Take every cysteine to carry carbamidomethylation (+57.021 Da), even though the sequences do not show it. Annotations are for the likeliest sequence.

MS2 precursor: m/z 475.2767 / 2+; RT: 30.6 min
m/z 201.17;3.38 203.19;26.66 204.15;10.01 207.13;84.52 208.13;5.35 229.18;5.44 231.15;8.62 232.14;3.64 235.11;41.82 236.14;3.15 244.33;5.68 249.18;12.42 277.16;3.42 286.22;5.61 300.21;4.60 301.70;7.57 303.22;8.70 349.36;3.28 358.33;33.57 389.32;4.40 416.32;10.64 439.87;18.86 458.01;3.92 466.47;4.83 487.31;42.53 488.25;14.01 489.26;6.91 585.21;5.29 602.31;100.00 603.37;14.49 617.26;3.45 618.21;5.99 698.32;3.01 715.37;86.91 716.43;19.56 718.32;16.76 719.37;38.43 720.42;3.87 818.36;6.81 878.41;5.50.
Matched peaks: 602.31: y5, 715.37: y6, 207.13: a2, 487.31: y4, 235.11: b2, 358.33: y6^2, 716.43: y6+i, 439.87: y7^2, 603.37: y5+i, 488.25: y4+i, 416.32: y3, 303.22: y2, 301.70: y5^2, 244.33: y4^2, 286.22: y2-NH3, 878.41: y7, 585.21: y5-NH3, 698.32: y6-NH3
Hits:
#1 AYIDAIKR	high
Modified residues: none | Chemical formula: C43H72N12O12 | Species: Bacillus subtilis | Order taken from the database: K7-R8

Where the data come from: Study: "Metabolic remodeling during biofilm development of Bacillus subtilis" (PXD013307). Origin (species): Bacillus subtilis subsp. subtilis NCIB 3610 = ATCC 6051 = DSM 10. Experimental condition: strain: NCIB 3610; material: pellicle biofilm cells; time: 32 h. Digest: trypsin. The method of fragmentation was HCD. The fragment scans are low resolution (about ±0.5 m/z).